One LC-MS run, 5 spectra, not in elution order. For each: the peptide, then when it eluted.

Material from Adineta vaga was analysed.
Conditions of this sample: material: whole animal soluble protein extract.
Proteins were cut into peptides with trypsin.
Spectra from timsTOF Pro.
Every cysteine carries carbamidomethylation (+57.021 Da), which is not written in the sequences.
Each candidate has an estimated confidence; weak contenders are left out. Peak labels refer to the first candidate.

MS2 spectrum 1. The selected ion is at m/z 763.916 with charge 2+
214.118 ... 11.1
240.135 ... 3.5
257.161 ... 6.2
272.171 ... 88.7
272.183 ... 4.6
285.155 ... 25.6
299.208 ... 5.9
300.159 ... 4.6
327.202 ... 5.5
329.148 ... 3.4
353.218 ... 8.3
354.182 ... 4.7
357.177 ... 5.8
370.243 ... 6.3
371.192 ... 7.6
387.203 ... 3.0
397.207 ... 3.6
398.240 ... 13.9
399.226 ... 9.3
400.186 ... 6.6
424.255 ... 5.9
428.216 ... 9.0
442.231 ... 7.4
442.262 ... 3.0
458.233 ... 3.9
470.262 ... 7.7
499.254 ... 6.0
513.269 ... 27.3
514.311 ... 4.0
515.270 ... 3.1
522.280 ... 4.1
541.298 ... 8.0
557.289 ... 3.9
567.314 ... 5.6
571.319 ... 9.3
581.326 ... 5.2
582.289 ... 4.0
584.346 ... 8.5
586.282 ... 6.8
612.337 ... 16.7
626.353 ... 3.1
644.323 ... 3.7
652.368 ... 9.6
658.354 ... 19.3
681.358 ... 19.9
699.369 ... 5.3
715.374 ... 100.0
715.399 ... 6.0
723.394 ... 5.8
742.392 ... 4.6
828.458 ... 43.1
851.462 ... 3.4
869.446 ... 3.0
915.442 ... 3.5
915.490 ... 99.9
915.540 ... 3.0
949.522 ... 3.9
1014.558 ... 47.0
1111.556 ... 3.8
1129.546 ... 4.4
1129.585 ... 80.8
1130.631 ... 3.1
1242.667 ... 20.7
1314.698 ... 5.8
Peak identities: b3 = 214.118 | a4 = 257.161 | y2 = 272.171 | b4 = 285.155 | int(AAAL) = 327.202 | a5 = 370.243 | int(AALD) = 371.192 | y3 = 387.203 | int(LADP) = 397.207 | b5 = 398.240 | int(ALDV) = 399.226 | y4 = 458.233 | b6 = 513.269 | y5 = 571.319 | b7 = 612.337 | y6 = 658.354 | b8-H2O = 681.358 | b8 = 699.369 | y7 = 715.374 | y8 = 828.458 | b10-H2O = 851.462 | y9 = 915.490 | y10 = 1014.558 | y11 = 1129.585 | y12 = 1242.667
Likeliest peptide: AAAALDVSIGSLADPR, probability 0.99
tR = 66.3 min

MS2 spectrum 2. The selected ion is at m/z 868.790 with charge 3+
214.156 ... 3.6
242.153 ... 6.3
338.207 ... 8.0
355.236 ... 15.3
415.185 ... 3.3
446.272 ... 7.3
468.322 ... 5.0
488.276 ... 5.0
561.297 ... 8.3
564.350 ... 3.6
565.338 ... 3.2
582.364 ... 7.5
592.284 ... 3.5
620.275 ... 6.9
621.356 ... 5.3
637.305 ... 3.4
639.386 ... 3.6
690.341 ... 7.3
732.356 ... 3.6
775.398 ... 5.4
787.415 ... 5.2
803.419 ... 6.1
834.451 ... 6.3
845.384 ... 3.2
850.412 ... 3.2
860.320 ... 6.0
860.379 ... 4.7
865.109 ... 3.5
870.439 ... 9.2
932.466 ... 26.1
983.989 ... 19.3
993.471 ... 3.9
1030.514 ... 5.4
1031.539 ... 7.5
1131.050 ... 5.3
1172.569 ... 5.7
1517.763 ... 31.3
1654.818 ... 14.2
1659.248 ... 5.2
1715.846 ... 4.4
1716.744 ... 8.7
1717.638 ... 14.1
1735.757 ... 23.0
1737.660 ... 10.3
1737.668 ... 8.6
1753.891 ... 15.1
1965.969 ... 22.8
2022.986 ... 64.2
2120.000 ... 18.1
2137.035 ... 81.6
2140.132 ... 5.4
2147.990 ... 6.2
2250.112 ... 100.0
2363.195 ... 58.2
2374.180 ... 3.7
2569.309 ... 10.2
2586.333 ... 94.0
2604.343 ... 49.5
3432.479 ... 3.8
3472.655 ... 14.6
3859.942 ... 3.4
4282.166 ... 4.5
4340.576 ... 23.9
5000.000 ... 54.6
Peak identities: a2 = 214.156 | b2 = 242.153 | b3-NH3 = 338.207 | b3 = 355.236 | int(LEDG) = 415.185 | y4 = 446.272 | b4 = 468.322 | y5 = 561.297 | b5-H2O = 564.350 | b5-NH3 = 565.338 | b5 = 582.364 | b6 = 639.386 | y6 = 690.341 | b15++ = 787.415 | y7 = 803.419 | b8-NH3 = 834.451 | y8 = 932.466 | y9 = 1031.539 | y14 = 1517.763 | y15 = 1654.818 | y16 = 1753.891 | y18 = 1965.969 | y19 = 2022.986 | y20-NH3 = 2120.000 | y20 = 2137.035 | y21 = 2250.112 | y22 = 2363.195 | prec = 2604.343
Likeliest peptide: QLILNGPDVHPGANFVELEDGTIR, probability 0.99
tR = 75.5 min

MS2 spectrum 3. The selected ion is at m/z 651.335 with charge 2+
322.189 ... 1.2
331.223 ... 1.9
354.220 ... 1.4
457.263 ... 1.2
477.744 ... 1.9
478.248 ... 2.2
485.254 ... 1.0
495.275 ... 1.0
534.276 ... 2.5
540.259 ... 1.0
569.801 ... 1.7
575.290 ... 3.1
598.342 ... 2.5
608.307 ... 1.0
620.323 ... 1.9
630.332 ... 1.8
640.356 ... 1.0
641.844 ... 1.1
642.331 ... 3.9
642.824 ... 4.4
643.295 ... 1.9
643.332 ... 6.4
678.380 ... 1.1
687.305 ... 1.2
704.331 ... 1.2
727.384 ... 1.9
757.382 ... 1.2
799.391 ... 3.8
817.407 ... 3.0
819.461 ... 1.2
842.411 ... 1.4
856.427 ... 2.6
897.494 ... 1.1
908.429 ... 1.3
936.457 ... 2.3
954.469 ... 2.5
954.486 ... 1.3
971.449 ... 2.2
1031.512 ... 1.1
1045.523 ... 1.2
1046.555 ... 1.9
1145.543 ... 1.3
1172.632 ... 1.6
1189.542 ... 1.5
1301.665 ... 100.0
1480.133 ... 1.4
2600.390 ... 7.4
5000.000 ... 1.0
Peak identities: int(ALH) = 322.189 | y2 = 331.223 | y7++ = 477.744 | y7++ iso1 = 478.248 | b4 = 485.254 | y8++ = 534.276 | y9++ = 569.801 | y4 = 575.290 | b5 = 598.342 | prec-H2O++ = 642.331 | prec-NH3++ = 642.824 | prec-NH3++ iso1 = 643.332 | y5-NH3 = 687.305 | y5 = 704.331 | b6 = 727.384 | y6-H2O = 799.391 | y6 = 817.407 | b7 = 842.411 | y7-H2O = 936.457 | y7 = 954.469 | b8 = 971.449 | prec = 1301.665
Likeliest peptide: YALHLEDERR, probability 0.99
tR = 20.5 min

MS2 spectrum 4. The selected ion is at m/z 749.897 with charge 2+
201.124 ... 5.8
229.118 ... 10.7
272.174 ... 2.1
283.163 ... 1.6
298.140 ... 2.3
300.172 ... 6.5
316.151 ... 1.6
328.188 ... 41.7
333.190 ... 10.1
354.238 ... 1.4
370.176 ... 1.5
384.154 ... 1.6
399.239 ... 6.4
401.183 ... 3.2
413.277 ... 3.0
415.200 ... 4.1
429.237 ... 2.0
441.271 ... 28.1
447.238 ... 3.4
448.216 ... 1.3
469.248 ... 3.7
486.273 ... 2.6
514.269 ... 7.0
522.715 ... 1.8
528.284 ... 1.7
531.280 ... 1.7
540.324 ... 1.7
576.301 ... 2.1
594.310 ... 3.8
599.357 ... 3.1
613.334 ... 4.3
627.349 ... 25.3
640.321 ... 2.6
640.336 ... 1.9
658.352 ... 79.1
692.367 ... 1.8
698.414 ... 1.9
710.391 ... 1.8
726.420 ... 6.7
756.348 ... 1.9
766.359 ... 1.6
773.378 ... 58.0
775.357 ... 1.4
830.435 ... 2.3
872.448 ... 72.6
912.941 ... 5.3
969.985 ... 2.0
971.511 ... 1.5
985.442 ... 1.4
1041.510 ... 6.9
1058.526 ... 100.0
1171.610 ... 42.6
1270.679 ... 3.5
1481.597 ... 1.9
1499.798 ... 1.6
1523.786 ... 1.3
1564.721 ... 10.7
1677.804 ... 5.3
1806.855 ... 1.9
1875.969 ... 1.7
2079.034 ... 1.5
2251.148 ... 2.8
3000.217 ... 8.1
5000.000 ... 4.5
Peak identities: a2 = 201.124 | b2 = 229.118 | int(IW-CO) = 272.174 | int(IW) = 300.172 | b3 = 328.188 | y3 = 333.190 | int(VIW) = 399.239 | int(WVD) = 401.183 | a4 = 413.277 | b4 = 441.271 | y4 = 448.216 | int(IWVD) = 514.269 | a5 = 599.357 | b5 = 627.349 | y6-H2O = 640.336 | y6 = 658.352 | b6 = 726.420 | y7-NH3 = 756.348 | y7 = 773.378 | y8 = 872.448 | y9-NH3 = 1041.510 | y9 = 1058.526 | y10 = 1171.610 | y11 = 1270.679
Likeliest peptide: DLVIWVDPLDGTR, probability 0.99
tR = 90.6 min

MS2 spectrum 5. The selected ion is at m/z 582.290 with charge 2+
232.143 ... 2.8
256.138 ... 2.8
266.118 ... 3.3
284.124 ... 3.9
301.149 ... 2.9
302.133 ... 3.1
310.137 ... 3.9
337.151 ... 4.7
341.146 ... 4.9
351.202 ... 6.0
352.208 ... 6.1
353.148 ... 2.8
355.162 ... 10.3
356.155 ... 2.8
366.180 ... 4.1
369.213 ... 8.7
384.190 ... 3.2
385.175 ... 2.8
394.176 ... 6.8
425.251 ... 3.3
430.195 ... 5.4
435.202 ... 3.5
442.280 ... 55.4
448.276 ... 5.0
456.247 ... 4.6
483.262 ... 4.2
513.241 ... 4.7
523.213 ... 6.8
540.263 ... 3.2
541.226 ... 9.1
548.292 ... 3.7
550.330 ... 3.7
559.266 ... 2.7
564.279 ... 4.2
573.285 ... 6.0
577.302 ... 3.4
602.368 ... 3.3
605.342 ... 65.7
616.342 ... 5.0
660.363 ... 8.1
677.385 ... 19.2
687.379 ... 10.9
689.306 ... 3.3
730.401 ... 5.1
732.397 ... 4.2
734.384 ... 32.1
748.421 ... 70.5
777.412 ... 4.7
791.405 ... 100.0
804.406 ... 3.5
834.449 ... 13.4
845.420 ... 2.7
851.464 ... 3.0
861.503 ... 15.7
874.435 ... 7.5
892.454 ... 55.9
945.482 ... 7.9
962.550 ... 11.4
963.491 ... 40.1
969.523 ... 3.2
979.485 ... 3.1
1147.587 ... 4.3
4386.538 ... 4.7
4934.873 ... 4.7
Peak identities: y2 = 232.143 | int(AATG) = 301.149 | b4-H2O = 355.162 | y4-NH3 = 425.251 | b5 = 430.195 | y4 = 442.280 | b6-H2O = 541.226 | prec-H2O++ = 573.285 | y5 = 605.342 | y6 = 734.384 | y7 = 791.405 | y8-H2O = 874.435 | y8 = 892.454 | y9-H2O = 945.482 | y9 = 963.491
Likeliest peptide: EAATGEYPIGR, probability 0.99
tR = 25.9 min